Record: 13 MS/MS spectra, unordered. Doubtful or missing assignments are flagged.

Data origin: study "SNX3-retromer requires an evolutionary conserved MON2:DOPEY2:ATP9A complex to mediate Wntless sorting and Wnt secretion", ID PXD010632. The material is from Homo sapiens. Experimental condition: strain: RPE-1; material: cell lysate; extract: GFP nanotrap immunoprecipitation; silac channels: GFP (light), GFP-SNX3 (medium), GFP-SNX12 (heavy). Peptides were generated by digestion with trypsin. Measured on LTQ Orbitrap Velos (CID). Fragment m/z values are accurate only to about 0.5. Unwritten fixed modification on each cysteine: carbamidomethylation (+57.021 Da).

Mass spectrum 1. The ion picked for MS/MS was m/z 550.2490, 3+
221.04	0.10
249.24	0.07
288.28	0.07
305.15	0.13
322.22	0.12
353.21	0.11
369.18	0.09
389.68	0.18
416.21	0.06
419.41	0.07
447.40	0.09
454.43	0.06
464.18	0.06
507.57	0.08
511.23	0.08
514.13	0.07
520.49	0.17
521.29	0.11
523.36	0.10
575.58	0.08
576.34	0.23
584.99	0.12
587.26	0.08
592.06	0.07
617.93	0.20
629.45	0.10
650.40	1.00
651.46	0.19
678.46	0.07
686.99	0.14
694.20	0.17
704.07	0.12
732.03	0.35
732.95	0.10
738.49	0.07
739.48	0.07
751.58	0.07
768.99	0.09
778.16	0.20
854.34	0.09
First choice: WYMQFDDDEK(+8)QK(+8)
How sure: confident, 99%
Matched peaks: {"419.41": "y3", "389.68": "y6(2+)", "447.40": "y7(2+)", "584.99": "y9(2+)", "650.40": "y10(2+)", "732.03": "y11(2+)", "322.22": "a2"}

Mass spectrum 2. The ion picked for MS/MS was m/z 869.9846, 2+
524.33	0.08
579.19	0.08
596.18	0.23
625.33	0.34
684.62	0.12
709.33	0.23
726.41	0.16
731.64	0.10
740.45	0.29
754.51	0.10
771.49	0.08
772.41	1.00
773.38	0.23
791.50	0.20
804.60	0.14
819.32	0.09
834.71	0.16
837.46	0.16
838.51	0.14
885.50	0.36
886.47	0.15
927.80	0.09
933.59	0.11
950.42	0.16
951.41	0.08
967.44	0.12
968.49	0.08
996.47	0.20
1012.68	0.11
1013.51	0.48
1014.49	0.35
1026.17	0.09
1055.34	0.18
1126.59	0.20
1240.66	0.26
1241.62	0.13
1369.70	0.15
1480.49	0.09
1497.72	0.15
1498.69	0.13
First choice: LQQENLQIFTQLQK(+8)
How sure: confident, 99%
Matched peaks: {"524.33": "y4", "625.33": "y5", "772.41": "y6", "885.50": "y7", "1013.51": "y8", "1126.59": "y9", "1240.66": "y10", "1369.70": "y11", "1497.72": "y12", "726.41": "b6", "967.44": "b8", "996.47": "y8-NH3", "596.18": "b5-NH3", "709.33": "b6-NH3", "950.42": "b8-NH3", "773.38": "y6 isotope", "886.47": "y7 isotope", "951.41": "b8-NH3 isotope", "968.49": "b8 isotope", "1014.49": "y8 isotope", "1241.62": "y10 isotope", "1498.69": "y12 isotope"}

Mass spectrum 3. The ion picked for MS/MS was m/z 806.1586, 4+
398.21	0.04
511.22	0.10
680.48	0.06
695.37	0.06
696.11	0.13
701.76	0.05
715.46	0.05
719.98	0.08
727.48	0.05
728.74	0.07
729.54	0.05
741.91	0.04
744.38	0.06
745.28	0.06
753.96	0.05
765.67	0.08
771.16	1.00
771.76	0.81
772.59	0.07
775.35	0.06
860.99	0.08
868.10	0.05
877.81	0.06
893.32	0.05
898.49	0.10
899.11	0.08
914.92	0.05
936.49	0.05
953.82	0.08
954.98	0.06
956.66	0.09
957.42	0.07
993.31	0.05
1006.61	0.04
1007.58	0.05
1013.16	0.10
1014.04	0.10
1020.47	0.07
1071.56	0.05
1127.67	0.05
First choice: EDGNILGHK(+4)LEYNYNSHNVYIM(ox)ADK(+4)QK(+4)
How sure: probable, 90%
Matched peaks: {"1020.47": "y8", "868.10": "y14(2+)", "1006.61": "y16(2+)", "1127.67": "y18(2+)", "860.99": "y21(3+)", "898.49": "y22(3+)", "727.48": "y6-NH3", "398.21": "b4-H2O", "511.22": "b5-H2O"}

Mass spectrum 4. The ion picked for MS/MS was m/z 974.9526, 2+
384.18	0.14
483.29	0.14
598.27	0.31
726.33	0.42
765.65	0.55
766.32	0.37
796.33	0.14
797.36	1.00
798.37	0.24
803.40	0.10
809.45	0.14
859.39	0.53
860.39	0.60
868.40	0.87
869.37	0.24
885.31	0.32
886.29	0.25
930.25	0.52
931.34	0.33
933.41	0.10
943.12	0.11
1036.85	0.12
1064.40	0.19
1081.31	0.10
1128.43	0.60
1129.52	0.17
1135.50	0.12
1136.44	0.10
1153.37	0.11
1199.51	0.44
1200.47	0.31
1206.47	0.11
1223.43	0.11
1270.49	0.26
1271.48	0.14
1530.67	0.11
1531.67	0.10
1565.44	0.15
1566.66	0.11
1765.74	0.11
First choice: DESSPYAAM(ox)LAAQDVAQR(+10)
How sure: confident, 99%
Matched peaks: {"384.18": "y3", "483.29": "y4", "598.27": "y5", "726.33": "y6", "797.36": "y7", "868.40": "y8", "1128.43": "y10", "1199.51": "y11", "1270.49": "y12", "1530.67": "y14", "765.65": "y14(2+)", "809.45": "y15(2+)", "1081.31": "b10", "1223.43": "b12", "1565.44": "b15", "803.40": "b8-H2O", "798.37": "y7 isotope", "869.37": "y8 isotope", "1129.52": "y10 isotope", "1200.47": "y11 isotope", "1271.48": "y12 isotope", "1531.67": "y14 isotope"}

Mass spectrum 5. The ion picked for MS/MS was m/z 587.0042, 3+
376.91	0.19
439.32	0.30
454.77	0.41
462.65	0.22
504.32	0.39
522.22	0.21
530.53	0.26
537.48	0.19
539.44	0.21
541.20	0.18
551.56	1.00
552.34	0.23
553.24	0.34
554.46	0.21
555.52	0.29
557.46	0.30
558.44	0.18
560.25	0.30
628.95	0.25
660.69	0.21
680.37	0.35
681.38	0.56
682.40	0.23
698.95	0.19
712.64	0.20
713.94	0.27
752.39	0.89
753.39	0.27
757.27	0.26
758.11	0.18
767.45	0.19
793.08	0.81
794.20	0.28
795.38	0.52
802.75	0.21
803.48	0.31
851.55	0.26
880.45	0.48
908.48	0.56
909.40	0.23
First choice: DLK(+8)ETTVLVAQNGNIK(+8)
How sure: probable, 90%
Matched peaks: {"439.32": "y4", "553.24": "y5", "681.38": "y6", "752.39": "y7", "376.91": "y7(2+)", "851.55": "y8", "795.38": "b7", "908.48": "b8", "454.77": "b8(2+)", "504.32": "b9(2+)", "680.37": "b13-H2O(2+)", "767.45": "a7", "682.40": "y6 isotope", "753.39": "y7 isotope", "909.40": "b8 isotope"}

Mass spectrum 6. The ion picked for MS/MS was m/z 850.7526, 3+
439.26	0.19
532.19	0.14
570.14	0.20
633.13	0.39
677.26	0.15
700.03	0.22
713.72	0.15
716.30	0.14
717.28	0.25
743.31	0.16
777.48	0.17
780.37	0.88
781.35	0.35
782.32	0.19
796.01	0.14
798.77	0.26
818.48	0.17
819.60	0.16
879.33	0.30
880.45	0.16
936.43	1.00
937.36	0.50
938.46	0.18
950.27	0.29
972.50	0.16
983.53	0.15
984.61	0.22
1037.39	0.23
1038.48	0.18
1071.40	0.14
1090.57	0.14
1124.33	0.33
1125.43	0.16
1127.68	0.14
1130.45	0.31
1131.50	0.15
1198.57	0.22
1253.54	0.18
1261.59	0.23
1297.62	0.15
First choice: IK(+8)WGDAGAEYVVESTGVFTTM(ox)EK(+8)
How sure: probable, 90%
Matched peaks: {"532.19": "y4", "633.13": "y5", "780.37": "y6", "879.33": "y7", "1037.39": "y9", "1124.33": "y10", "1253.54": "y11", "677.26": "y12(2+)", "1297.62": "b12", "713.72": "b13(2+)", "717.28": "y13-H2O(2+)", "936.43": "y8 or b9", "1198.57": "b11 or b22(2+)", "781.35": "y6 isotope", "880.45": "y7 isotope", "1038.48": "y9 isotope", "1125.43": "y10 isotope"}

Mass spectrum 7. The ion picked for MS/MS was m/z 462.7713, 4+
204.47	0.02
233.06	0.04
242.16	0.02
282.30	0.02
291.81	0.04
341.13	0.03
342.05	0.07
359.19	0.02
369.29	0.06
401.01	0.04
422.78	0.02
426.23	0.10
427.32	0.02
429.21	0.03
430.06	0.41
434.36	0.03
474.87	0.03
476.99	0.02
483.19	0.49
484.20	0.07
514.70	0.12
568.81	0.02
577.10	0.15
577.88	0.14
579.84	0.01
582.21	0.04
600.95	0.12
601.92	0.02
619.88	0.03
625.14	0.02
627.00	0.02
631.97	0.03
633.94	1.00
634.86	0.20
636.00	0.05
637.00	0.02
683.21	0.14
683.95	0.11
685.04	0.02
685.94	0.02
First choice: LDK(+4)SQIHDIVLVGGSTR(+6)
How sure: confident, 99%
Matched peaks: {"369.29": "y3", "426.23": "y4", "483.19": "y5", "582.21": "y6", "577.10": "b10(2+)", "633.94": "b11(2+)", "683.21": "b12(2+)", "427.32": "y4 isotope", "484.20": "y5 isotope"}

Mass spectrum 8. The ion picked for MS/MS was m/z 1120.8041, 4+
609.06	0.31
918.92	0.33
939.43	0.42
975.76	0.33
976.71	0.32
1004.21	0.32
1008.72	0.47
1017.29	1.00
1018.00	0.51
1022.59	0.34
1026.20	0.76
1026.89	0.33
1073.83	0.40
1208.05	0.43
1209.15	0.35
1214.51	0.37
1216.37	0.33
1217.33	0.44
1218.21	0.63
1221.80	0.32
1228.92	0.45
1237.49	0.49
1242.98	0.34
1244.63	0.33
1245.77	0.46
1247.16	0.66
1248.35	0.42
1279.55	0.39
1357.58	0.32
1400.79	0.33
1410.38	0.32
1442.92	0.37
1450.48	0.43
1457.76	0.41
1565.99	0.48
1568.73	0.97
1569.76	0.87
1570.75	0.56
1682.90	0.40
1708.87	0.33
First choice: SLGGNDELSATFLEMKGHFYMHAGSLLLKMGQHSSNVQWR as its M+3 isotope
How sure: possible, 60%
Other contenders: something else (possible, 40%)
Matched peaks: {"1457.76": "y12", "1018.00": "b19(2+)"}

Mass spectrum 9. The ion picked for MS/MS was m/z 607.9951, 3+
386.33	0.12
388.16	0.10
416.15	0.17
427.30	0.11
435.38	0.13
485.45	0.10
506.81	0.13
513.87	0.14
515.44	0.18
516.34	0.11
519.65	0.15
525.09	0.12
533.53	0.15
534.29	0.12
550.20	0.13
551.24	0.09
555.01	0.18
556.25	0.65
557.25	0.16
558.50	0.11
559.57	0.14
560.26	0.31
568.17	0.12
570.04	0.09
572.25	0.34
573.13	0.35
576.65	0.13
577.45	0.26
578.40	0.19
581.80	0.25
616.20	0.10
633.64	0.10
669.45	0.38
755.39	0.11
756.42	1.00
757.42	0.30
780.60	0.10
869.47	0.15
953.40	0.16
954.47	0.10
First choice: TK(+8)NLSSNEAISLEEIR(+10)
How sure: probable, 90%
Matched peaks: {"427.30": "y3", "556.25": "y4", "669.45": "y5", "756.42": "y6", "869.47": "y7", "435.38": "y7(2+)", "953.40": "b9", "577.45": "b11(2+)", "557.25": "y4 isotope", "757.42": "y6 isotope", "954.47": "b9 isotope"}

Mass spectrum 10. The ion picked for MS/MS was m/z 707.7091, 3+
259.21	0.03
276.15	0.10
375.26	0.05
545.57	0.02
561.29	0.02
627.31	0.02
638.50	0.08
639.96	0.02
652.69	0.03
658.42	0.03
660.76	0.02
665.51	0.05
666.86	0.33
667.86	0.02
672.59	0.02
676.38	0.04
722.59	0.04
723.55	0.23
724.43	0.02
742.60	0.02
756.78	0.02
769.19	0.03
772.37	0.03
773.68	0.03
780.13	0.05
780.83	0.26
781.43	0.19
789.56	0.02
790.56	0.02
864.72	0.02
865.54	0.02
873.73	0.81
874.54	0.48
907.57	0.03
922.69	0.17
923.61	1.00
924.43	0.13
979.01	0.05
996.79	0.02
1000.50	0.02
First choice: FQVWDLGGQTSIR(+6)PYWR(+6)
How sure: confident, 99%
Matched peaks: {"627.31": "y4", "638.50": "y10(2+)", "723.55": "y12(2+)", "780.83": "y13(2+)", "873.73": "y14(2+)", "923.61": "y15(2+)", "276.15": "b2", "375.26": "b3", "561.29": "b4", "676.38": "b5", "259.21": "b2-NH3", "666.86": "y11(2+) or b12(2+)"}

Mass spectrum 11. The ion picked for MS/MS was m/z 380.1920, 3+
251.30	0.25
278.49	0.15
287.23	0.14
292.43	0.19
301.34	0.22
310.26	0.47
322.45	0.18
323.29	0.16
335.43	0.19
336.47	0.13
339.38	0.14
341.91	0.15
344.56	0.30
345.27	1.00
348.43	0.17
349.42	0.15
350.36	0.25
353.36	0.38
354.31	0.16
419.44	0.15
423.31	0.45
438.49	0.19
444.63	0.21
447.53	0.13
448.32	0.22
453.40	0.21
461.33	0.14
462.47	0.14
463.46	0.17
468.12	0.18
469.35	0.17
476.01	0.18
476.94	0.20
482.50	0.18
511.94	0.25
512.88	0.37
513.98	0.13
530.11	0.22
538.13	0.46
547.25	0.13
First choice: THYQADIER(+6)
How sure: probable, 90%
Matched peaks: {"310.26": "y2", "423.31": "y3", "538.13": "y4", "530.11": "b4", "301.34": "b5(2+)"}

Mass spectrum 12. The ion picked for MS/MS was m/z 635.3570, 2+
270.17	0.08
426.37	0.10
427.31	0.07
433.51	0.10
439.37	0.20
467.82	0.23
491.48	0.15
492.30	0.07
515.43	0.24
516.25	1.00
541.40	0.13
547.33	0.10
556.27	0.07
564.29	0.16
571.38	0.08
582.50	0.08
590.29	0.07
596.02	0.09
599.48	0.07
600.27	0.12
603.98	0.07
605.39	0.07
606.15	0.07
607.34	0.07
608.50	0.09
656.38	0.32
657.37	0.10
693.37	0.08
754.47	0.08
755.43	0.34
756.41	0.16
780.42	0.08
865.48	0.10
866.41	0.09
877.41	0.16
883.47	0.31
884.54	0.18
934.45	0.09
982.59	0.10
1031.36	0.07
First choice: GTEVQVDDIK(+4)R(+6)
How sure: confident, 99%
Matched peaks: {"426.37": "y3", "541.40": "y4", "656.38": "y5", "755.43": "y6", "883.47": "y7", "982.59": "y8", "556.27": "y9(2+)", "607.34": "y10(2+)", "865.48": "y7-H2O", "547.33": "y9-H2O(2+)", "270.17": "b3-H2O", "657.37": "y5 isotope", "756.41": "y6 isotope", "884.54": "y7 isotope"}

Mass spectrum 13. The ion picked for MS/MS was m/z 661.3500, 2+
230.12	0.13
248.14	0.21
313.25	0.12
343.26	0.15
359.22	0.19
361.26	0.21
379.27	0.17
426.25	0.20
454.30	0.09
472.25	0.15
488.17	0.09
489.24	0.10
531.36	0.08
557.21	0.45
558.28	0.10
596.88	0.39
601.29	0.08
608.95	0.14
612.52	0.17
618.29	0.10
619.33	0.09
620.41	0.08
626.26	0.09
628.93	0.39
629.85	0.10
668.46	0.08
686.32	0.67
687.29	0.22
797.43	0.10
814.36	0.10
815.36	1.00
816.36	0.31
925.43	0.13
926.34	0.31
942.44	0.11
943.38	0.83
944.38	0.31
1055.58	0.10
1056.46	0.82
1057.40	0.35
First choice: EK(+8)LQEEMLQR(+10)
How sure: confident, 99%
Matched peaks: {"313.25": "y2", "426.25": "y3", "557.21": "y4", "686.32": "y5", "815.36": "y6", "943.38": "y7", "472.25": "y7(2+)", "1056.46": "y8", "596.88": "y9(2+)", "379.27": "b3", "668.46": "y5-H2O", "797.43": "y6-H2O", "925.43": "y7-H2O", "248.14": "b2-H2O", "361.26": "b3-H2O", "489.24": "b4-H2O", "618.29": "b5-H2O", "558.28": "y4 isotope", "687.29": "y5 isotope", "816.36": "y6 isotope", "944.38": "y7 isotope", "1057.40": "y8 isotope"}